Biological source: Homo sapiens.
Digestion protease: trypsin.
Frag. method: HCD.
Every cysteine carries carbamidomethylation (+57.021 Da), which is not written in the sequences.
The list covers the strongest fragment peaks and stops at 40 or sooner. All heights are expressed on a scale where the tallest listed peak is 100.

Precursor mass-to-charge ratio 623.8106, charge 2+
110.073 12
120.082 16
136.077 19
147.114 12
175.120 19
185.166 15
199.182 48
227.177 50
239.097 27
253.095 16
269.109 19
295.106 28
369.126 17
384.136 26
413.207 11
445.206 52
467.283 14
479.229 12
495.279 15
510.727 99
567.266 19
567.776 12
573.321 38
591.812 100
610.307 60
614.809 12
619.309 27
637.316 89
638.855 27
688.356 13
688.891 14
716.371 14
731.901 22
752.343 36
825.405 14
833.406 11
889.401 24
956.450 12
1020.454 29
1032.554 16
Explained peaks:
- y1, 175.12
- y5, 637.32
- y6, 752.34
- y7, 889.40
- y7^2+, 445.21
- y8, 1020.45
- y8^2+, 510.73
- y9^2+, 567.27
- b2, 227.18
- b4, 495.28
- b5, 610.31
- y5-64, 573.32
- y7-64, 825.41
- y7-64^2+, 413.21
- y8-64, 956.45
- a2, 199.18
- a4, 467.28
- parent-64^2+, 591.81
- parent-18^2+, 614.81
- int. HD, 253.10
- int. MH, 269.11
- int. MHD, 384.14
- imm H, 110.07
- imm F, 120.08
Top hit: IIMHDPFAM[+15.9949]R
Estimated confidence: 0.99
Mods: oxidation on M9 | Calculated mass: 1245.5998 Da | Precursor error: +5.5 ppm | Backbone bonds with an ion: 6 of 9 | Stretches of unproven order: P6-M9